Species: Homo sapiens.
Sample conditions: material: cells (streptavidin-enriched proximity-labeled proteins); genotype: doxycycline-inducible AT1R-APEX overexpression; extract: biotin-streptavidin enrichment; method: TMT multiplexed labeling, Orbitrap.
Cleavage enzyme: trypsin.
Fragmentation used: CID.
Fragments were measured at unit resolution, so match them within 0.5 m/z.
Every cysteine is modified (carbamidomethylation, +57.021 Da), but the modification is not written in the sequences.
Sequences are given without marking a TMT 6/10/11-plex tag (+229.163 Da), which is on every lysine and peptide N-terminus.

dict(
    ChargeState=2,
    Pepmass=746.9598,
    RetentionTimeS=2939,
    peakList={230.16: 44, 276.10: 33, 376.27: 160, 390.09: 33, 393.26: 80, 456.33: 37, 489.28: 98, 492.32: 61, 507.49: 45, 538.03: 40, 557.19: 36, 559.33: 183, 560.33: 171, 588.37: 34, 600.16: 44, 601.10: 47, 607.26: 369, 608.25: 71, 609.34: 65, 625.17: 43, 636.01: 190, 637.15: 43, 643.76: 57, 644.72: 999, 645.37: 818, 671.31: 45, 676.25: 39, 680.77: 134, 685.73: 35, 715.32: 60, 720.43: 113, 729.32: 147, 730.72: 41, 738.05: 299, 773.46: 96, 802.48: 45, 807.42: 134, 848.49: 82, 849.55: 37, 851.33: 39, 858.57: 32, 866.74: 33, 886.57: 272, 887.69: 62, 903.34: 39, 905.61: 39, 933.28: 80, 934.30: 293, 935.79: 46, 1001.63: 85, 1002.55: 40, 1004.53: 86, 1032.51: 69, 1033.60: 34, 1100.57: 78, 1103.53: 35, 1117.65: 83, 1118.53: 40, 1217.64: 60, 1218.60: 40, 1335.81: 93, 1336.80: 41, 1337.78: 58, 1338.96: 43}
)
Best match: YVDLQGVIK
Probability correct: 0.99
Formula: C64[13C]8H119N13[15N]2O18 | Calculated monoisotopic mass: 1491.9067 Da | Intensity explained: 44% | From protein: Retinal dehydrogenase 2 (ALDH1A2, O94788) | Position in protein: 137-145 | Neutral mass: 1491.905 Da | Peptide ends: one end was not made by the enzyme | Order not fixed by the main ion series: none
Annotated peaks: y1 = 376.27; y2 = 489.28; y3 = 588.37; y4 = 645.37; y5 = 773.46; y6 = 886.57; y7 = 1001.63; b1 = 393.26; b2 = 492.32; b3 = 607.26; b4 = 720.43; b5 = 848.49; b6 = 905.61; b7 = 1004.53; b8 = 1117.65; prec-H2O^2+ = 738.05; b3 isotope = 608.25; b5 isotope = 849.55; y6 isotope = 887.69; y7 isotope = 1002.55; b8 isotope = 1118.53